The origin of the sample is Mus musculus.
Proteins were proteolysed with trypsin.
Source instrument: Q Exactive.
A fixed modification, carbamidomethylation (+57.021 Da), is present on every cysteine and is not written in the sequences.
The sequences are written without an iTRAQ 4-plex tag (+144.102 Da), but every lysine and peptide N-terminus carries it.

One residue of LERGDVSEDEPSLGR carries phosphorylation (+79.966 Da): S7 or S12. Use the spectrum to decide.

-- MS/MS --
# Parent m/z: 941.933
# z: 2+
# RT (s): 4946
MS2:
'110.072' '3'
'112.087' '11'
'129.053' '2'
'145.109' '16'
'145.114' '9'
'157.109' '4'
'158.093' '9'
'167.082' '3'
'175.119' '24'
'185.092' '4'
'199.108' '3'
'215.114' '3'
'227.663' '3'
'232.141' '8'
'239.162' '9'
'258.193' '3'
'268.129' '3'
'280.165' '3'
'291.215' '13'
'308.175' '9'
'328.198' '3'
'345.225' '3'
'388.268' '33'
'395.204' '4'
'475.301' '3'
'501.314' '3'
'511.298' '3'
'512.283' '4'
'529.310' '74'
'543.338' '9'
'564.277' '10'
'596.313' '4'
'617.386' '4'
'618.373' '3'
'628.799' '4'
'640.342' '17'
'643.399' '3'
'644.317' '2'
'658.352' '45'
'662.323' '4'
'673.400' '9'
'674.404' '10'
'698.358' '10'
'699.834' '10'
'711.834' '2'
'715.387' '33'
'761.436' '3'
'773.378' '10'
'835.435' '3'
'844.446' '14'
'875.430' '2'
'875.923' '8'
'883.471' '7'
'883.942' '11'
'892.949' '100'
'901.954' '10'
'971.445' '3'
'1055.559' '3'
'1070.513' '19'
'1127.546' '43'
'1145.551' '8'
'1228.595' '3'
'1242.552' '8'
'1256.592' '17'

It is on S7, making the peptide LERGDVS[+79.9663]EDEPSLGR. When tested against y5 at 529.310, y6 at 658.352 and y7 at 773.378, the placement at S7 holds and the placement at S12 does not.

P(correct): 0.99
Explained peaks: R-NH3 immonium at 112.087, cleaved tag at 145.109, y1-H2O at 157.109, y1-NH3 at 158.093, internal-PS-H2O at 167.082, y1 at 175.119, internal-PS at 185.092, y2-NH3 at 215.114, y2 at 232.141, b1 at 258.193, y3-NH3 at 328.198, y3 at 345.225, y5-H2O at 511.298, y5-NH3 at 512.283, y5 at 529.310, b3 at 543.338, b9-H3PO4++ at 564.277, b10-H3PO4++ at 628.799, y6-H2O at 640.342, y6 at 658.352, b5-NH3 at 698.358, y13-H3PO4++ at 699.834, b5 at 715.387, y7 at 773.378, b7-H3PO4 at 883.471, parent-H3PO4++ at 892.949, y9-H3PO4 at 971.445, y10-H3PO4 at 1070.513, b9-H3PO4 at 1127.546, y12-H3PO4 at 1242.552, b10-H3PO4 at 1256.592